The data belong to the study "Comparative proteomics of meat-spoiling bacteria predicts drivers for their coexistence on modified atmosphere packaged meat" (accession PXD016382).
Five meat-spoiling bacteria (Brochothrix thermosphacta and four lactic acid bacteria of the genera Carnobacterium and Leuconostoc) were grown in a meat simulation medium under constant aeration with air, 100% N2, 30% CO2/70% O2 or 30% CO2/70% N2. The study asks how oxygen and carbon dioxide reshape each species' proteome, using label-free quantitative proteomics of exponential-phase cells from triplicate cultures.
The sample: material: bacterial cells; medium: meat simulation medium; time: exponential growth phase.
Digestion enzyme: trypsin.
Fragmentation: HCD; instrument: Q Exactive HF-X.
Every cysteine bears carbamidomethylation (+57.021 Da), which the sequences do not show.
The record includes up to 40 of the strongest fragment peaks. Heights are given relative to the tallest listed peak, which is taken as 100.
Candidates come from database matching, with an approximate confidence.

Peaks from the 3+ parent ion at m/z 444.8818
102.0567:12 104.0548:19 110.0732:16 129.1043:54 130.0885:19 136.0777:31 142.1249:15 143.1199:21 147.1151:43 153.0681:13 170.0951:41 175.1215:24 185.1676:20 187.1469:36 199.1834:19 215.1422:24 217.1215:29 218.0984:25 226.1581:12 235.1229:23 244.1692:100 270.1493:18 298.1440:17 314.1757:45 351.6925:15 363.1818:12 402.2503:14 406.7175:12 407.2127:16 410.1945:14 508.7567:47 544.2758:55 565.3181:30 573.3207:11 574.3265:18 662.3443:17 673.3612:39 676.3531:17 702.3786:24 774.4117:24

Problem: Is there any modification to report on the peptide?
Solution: No, none to report.

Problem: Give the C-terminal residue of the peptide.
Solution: R, arginine.

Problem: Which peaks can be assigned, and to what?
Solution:
| m/z | ion |
|---|---|
| 102.06 | E immonium |
| 104.05 | M immonium |
| 110.07 | H immonium |
| 136.08 | Y immonium |
| 175.12 | y_1 |
| 218.10 | a_2 |
| 351.69 | y_5++ |
| 402.25 | y_3 |
| 407.21 | y_6-NH3++ |
| 508.76 | y_8++ |
| 544.28 | y_9++ |
| 565.32 | y_4 |
| 702.38 | y_5 |

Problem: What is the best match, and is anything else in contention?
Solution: NMAGEQHYNLR [0.99]

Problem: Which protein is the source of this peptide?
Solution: DUF2479 domain-containing protein (CNY62_01455, A0A1D2L706, Brochothrix thermosphacta), residues 557 to 567.

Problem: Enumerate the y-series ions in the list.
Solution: y1, y3, y4, y5, y8 and y9.

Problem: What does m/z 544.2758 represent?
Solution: The peak at m/z 544.2758 is the ion y_9++, which here means the last 9 residues (AGEQHYNLR), charge 2+.